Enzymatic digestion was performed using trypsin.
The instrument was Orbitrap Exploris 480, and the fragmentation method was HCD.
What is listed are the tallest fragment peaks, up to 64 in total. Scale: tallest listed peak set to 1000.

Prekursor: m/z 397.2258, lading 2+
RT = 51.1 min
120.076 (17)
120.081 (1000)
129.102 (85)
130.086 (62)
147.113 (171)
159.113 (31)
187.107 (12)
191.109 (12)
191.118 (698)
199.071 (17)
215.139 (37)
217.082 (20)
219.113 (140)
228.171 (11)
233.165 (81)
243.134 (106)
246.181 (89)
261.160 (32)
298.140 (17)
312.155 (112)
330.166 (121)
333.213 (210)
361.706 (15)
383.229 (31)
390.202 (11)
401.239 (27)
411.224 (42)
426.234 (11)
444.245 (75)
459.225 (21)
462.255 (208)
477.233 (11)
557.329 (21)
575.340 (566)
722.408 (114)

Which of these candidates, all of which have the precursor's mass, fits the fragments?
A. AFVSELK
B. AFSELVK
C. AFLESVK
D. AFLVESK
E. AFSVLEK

It is C, AFLESVK. Compare the matched b and y ions: 5 for A, 6 for B, 8 for C, 6 for D and 5 for E.

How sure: 99%
Peak annotations: imm F 120.081; y1-H2O 129.102; y1-NH3 130.086; y1 147.113; SV-CO internal 159.113; SV internal 187.107; a2 191.118; ES-H2O internal 199.071; LE-CO internal 215.139; ES internal 217.082; b2 219.113; y2-H2O 228.171; FL-CO internal 233.165; LE internal 243.134; y2 246.181; FL internal 261.160; LES-H2O internal 312.155; LES internal 330.166; y3 333.213; y6++ 361.706; FLE internal 390.202; y4-H2O 444.245; y4 462.255; FLES internal 477.233; y5-H2O 557.329; y5 575.340; y6 722.408